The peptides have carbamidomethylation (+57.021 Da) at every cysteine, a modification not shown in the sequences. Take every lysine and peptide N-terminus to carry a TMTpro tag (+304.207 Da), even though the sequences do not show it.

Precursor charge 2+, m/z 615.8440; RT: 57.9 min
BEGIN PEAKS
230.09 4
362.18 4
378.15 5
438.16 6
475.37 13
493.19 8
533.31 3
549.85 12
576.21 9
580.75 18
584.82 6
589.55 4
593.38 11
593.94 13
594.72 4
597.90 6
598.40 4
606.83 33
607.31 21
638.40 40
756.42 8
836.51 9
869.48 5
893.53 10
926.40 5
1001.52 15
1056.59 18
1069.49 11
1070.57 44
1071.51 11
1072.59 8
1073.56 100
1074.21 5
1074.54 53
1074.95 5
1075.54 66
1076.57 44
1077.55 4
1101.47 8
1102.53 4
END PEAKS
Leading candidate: GLYPTGYR [very strong, 99%]
Formula: C51[13C]7H88N12[15N]2O15; Calculated monoisotopic mass: 1229.6729 Da; Matched intensity: 25%; Bonds covered: 6 of 7; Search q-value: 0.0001; Protein: Putative isobutyryl-CoA mutase, chain B (KY5_5538, A0A291QGA9); Species: Streptomyces formicae; Precursor neutral mass: 1229.673 Da
Peak labels: 362.18: b(1); 378.15: y(3)-17; 475.37: b(2); 576.21: y(5)-17; 593.38: y(5); 606.83: precursor-18^2+; 638.40: b(3); 756.42: y(6); 836.51: b(5); 869.48: y(7); 893.53: b(6); 1056.59: b(7)

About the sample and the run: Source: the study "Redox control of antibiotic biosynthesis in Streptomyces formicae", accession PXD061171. Species of origin: Streptomyces formicae. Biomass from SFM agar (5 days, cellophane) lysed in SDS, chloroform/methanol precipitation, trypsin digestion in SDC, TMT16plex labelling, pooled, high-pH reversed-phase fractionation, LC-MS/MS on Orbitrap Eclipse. Conditions of this sample: material: whole-cell biomass; medium: SFM agar; time: 5 days growth. The digest was prepared with trypsin. The measurements used Orbitrap Eclipse as the mass spectrometer and CID for fragmentation. Fragments were measured at unit resolution, so match them within 0.5 m/z.